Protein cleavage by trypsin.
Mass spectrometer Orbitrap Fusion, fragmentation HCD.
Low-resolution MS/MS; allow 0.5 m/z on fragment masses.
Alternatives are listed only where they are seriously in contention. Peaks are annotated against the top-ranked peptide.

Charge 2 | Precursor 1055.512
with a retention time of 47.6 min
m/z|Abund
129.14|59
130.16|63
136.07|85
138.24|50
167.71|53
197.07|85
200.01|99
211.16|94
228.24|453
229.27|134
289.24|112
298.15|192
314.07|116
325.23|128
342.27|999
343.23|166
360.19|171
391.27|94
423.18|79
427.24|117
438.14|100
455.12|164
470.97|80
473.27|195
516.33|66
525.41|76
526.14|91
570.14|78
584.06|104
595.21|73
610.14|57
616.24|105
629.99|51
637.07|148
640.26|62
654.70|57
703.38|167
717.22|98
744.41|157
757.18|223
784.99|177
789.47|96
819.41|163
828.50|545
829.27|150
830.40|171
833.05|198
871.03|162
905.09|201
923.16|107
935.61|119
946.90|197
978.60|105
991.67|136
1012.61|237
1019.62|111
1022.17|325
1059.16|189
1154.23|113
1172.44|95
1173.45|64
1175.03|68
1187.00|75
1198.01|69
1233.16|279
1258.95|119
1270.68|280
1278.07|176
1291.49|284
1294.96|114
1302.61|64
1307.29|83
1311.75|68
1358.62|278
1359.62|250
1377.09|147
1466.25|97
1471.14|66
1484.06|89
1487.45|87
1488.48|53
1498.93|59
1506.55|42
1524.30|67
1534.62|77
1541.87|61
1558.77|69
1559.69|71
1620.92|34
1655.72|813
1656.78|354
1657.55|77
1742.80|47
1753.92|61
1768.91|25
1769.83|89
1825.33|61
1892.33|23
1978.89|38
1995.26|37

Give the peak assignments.
289.24 y2 +NR | 360.19 y3 +A | 473.27 y4 +L | 830.40 y7 +NNE | 1172.44 y10 +NEV | 1358.62 y12 +GE | 744.41 y13(2+) +E | 1558.77 y14 +A | 1655.72 y15 +P | 828.50 y15(2+) | 1768.91 y16 +L | 228.24 b2 +IN | 1978.89 y18-18 | 211.16 b2-17 | 325.23 b3-17 | 438.14 b4-17 | 200.01 a2 | 314.07 a3 | 427.24 a4 | 595.21 a6 | 342.27 b3 or y3-18 | 1173.45 y10+i | 1359.62 y12+i | 1559.69 y14+i | 1656.78 y15+i

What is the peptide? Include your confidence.
INNLPAEGENEVNNELANR (0.99)

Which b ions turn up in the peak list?
b2.

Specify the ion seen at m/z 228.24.
m/z: 228.24 | Ion: b2 | Description: the first 2 residues (IN), charge 1+